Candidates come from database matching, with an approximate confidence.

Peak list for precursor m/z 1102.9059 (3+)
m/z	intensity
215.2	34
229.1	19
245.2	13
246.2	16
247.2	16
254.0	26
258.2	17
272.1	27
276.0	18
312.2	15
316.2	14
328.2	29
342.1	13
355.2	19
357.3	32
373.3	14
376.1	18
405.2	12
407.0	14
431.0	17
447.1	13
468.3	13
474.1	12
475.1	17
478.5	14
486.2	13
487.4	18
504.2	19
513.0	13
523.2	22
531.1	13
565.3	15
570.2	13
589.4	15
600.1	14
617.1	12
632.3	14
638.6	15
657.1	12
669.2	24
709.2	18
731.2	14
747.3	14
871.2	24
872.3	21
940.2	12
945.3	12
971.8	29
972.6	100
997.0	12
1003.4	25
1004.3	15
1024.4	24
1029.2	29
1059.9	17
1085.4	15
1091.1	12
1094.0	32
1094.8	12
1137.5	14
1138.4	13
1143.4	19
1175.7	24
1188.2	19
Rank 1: no peptide assigned
Measured neutral mass: 3305.696 Da

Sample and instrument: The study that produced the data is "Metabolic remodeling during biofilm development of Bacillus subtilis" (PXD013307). The sample is from Bacillus subtilis subsp. subtilis NCIB 3610 = ATCC 6051 = DSM 10. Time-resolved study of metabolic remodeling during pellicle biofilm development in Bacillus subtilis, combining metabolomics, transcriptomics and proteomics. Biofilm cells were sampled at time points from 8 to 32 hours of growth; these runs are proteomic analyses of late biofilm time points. Recorded for this sample: strain: NCIB 3610; material: pellicle biofilm cells; time: 32 h. The protease used was trypsin. The data were collected using HCD fragmentation. Low-resolution MS/MS; allow 0.5 m/z on fragment masses.